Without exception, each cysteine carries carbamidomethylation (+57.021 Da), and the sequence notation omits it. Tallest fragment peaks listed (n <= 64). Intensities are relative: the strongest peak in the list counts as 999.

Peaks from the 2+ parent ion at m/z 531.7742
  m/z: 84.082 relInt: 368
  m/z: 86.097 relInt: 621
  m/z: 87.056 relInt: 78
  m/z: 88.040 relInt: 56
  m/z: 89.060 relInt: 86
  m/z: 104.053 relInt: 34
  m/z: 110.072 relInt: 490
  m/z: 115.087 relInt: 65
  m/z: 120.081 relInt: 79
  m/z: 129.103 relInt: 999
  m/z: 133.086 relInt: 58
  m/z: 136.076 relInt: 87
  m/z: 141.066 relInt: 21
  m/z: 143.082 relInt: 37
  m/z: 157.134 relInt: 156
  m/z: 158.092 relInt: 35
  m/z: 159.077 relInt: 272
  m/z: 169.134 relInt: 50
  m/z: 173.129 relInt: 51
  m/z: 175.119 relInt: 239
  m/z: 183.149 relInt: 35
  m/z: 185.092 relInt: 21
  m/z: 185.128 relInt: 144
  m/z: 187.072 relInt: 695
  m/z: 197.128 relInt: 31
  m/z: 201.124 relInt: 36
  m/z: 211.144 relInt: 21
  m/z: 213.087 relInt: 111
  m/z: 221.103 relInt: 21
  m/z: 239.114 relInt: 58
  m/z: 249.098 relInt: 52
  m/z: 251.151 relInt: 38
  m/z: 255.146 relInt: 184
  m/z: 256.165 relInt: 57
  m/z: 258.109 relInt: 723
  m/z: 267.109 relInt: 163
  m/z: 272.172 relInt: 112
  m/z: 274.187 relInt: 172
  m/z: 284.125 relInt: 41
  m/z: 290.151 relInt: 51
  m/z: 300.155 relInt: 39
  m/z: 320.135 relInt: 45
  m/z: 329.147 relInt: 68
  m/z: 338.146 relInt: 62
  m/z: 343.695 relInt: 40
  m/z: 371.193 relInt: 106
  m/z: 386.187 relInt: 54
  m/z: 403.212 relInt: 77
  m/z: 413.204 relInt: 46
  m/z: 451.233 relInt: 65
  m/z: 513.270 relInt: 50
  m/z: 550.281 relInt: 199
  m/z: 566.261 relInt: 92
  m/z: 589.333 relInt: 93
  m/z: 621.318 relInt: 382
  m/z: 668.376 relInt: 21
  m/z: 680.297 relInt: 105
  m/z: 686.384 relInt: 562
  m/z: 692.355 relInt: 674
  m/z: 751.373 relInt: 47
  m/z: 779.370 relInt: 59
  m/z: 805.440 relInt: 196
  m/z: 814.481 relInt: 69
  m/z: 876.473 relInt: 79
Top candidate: DAALAAFMPR, near certain, 99%
Calculated monoisotopic mass: 1061.5328 Da | Mass error: +1.0 ppm | Share of listed intensity explained: 54% | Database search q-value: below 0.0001 | Protein's organism: Paracoccus denitrificans | Measured neutral mass: 1061.534 Da
Peak assignments: 175.119 y1; 272.172 y2; 403.212 y3; 550.281 y4; 621.318 y5; 692.355 y6; 805.440 y7; 876.473 y8; 187.072 b2; 258.109 b3; 371.193 b4; 513.270 b6; 158.092 y1-NH3; 255.146 y2-NH3; 386.187 y3-NH3; 88.040 a1; 159.077 a2; 115.087 int(AA-CO); 143.082 int(AA); 157.134 int(AL-CO); 185.128 int(AL); 256.165 int(AAL); 290.151 int(AAF); 86.097 immonium L/I; 104.053 immonium M; 120.081 immonium F

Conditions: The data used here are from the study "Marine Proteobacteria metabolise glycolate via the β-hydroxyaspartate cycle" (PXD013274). The origin of the sample is Paracoccus denitrificans PD1222. Recorded for this sample: strain: PD1222; material: cells; time: mid-exponential phase; extract: SDS lysate, tryptic peptides (SP3). The digest was prepared with trypsin. MS/MS acquired on Q Exactive.